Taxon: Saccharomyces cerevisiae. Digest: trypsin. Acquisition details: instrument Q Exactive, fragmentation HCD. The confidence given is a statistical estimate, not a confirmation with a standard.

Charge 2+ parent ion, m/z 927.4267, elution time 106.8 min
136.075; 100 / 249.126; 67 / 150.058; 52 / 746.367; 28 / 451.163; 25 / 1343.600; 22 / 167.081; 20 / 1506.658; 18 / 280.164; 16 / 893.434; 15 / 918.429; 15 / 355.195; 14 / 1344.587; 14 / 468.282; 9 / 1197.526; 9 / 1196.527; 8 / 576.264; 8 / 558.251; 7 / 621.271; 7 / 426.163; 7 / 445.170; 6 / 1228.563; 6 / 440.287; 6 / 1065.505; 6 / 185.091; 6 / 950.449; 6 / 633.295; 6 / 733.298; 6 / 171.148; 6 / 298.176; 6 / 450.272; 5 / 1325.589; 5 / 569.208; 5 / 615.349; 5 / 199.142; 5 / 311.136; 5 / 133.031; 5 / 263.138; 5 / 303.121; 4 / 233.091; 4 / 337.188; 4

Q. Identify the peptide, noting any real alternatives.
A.
* YDPSIGIFGMDFYVVM: confident, 99%

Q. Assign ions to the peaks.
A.
136.075 → Y immonium
249.126 → y2
150.058 → y1
746.367 → b7
451.163 → internal-FGMD
1343.600 → b12
167.081 → internal-PS-H2O
1506.658 → b13
280.164 → internal-PSI-H2O
893.434 → b8
918.429 → precursor-H2O²⁺
355.195 → internal-PSIG
468.282 → internal-PSIGI
1197.526 → b11 iso1
1196.527 → b11
576.264 → b5
558.251 → b5-H2O
426.163 → internal-DFY
445.170 → b4-H2O
185.091 → internal-PS
950.449 → b9
633.295 → b6
171.148 → internal-VV-CO
298.176 → internal-PSI
1325.589 → b12-H2O
615.349 → internal-PSIGIF
199.142 → internal-VV
311.136 → internal-FY
263.138 → internal-YV

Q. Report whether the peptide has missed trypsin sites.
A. Zero.